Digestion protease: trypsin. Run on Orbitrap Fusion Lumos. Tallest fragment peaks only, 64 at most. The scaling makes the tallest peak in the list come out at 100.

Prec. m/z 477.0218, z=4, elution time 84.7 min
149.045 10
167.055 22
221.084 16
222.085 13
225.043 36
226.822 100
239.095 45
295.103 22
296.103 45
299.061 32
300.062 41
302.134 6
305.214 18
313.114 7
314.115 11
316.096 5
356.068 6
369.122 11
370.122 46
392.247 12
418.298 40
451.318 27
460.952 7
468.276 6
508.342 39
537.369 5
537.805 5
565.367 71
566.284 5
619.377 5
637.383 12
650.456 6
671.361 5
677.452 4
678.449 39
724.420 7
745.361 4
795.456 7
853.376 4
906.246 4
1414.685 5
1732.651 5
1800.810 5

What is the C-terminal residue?
Lysine (K).

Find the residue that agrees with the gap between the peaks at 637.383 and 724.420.
Observed 87.037, residue mass 87.032, matched to serine (S).

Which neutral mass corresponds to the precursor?
Result 1904.058 Da; calc: (m/z − 1.00728) × 4.

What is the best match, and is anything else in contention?
[TMTpro]-LFIVDSMASEGK[TMTpro] (confidence 0.99)

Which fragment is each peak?
302.134: int. VDS, 305.214: whole tag, 418.298: b1, 451.318: y1, 508.342: y2, 537.369: a2, 565.367: b2, 619.377: y3-18, 637.383: y3, 650.456: a3, 678.449: b3, 724.420: y4, 795.456: y5